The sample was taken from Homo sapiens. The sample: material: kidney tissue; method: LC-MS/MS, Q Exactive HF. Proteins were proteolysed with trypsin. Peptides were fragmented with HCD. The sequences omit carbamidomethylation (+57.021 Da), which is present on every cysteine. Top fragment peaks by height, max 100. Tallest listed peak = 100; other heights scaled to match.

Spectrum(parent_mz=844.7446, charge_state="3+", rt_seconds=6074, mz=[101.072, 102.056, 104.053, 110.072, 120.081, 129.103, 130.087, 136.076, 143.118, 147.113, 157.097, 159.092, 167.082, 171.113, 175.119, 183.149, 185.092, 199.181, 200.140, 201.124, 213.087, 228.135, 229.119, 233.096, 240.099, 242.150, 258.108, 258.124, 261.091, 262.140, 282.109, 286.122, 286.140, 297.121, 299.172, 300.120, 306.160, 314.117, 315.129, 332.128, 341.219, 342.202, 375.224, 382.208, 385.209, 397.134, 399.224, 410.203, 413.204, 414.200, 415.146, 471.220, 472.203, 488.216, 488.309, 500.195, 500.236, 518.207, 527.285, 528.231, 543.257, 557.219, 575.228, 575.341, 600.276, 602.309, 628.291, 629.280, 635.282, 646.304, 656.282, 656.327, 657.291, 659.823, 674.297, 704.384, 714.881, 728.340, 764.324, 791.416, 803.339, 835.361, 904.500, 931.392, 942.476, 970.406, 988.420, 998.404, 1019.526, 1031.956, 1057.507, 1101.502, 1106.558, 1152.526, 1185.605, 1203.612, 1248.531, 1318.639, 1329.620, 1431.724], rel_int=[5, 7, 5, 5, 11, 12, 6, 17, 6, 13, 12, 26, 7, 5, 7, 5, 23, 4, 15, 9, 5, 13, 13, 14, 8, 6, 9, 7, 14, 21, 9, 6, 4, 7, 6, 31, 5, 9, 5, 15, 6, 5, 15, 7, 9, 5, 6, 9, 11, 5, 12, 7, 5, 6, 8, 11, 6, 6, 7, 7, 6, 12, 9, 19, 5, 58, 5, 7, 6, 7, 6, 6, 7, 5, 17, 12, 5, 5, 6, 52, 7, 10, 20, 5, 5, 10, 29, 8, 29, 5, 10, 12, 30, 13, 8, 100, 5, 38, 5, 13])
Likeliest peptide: EMAWGVEQGLLDPSDISESLLDK [confident, 99%]
Molecular formula: C110H174N26O40S
Theoretical neutral mass: 2531.2101 Da
Explained intensity: 77%
Protein match: Dehydrodolichyl diphosphate synthase complex subunit DHDDS (DHDDS, Q86SQ9)
Organism: Homo sapiens
Neutral mass: 2531.212 Da
Ions assigned:
m/z 1203.612: y11
m/z 602.309: y11^2+
m/z 791.416: y7
m/z 1318.639: y12
m/z 300.120: int(DPS)
m/z 1106.558: y10
m/z 1019.526: y9
m/z 988.420: b9
m/z 159.092: imm W
m/z 185.092: int(PS)
m/z 262.140: y2
m/z 904.500: y8
m/z 575.341: y5
m/z 674.297: b6
m/z 332.128: b3
m/z 375.224: y3
m/z 261.091: b2
m/z 233.096: a2
m/z 147.113: y1
m/z 1431.724: y13
m/z 229.119: int(VE)
m/z 557.219: b5-18
m/z 157.097: int(GV)
m/z 129.103: y1-18
m/z 415.146: int(DPSD)
m/z 704.384: y6
m/z 1101.502: b10
m/z 500.195: b4-18
m/z 413.204: int(LDPS)
m/z 970.406: b9-18
m/z 282.109: int(DPS-18)
m/z 258.108: int(EQ)
m/z 201.124: int(IS)
m/z 314.117: b3-18
m/z 575.228: b5
m/z 1185.605: y11-18
m/z 240.099: int(EQ-18)
m/z 488.309: y4
m/z 297.121: int(EQG-18)
m/z 646.304: a6
m/z 258.124: int(AW)
m/z 167.082: int(PS-18)
m/z 803.339: b7
m/z 629.280: int(PSDISE)
m/z 102.056: a1
m/z 143.118: int(GL-28)
m/z 399.224: int(GLLD)
m/z 656.282: b6-18
m/z 518.207: b4
m/z 130.087: y1-17
m/z 299.172: int(QGL)
m/z 500.236: int(PSDIS)
m/z 213.087: int(DP)
m/z 414.200: int(GVEQ)
m/z 315.129: int(EQG)
m/z 1329.620: b12
m/z 659.823: y12^2+
m/z 931.392: b8
m/z 171.113: int(GL)
m/z 104.053: imm M
m/z 101.072: imm Q
m/z 342.202: int(LLD)
m/z 286.140: int(GVE)